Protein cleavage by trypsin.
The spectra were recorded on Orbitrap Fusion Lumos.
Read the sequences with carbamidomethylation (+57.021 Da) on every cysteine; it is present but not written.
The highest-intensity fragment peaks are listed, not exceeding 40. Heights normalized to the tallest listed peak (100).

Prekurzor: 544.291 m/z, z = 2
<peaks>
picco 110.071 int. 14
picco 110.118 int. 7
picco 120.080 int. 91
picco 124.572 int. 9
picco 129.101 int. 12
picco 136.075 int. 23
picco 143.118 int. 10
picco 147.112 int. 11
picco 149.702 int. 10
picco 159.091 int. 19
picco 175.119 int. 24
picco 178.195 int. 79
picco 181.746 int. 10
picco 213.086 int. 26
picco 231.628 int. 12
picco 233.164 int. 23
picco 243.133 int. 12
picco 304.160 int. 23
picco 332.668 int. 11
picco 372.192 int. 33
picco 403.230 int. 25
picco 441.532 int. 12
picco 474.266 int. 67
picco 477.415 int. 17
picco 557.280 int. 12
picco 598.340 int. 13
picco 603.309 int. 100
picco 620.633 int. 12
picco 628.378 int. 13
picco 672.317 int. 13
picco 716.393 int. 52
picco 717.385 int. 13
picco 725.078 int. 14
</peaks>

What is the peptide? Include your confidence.
[Gln->pyro-Glu]-QLFLEAVER, high, 99%

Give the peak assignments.
603.309 (y(5)), 120.080 (immonium F), 474.266 (y(4)), 716.393 (y(6)), 372.192 (b(3)), 403.230 (y(3)), 175.119 (y(1)), 304.160 (y(2)), 243.133 (int(LE))

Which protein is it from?
Transport and Golgi organization protein 2 homolog (TANGO2, Q6ICL3), residues 172 to 180.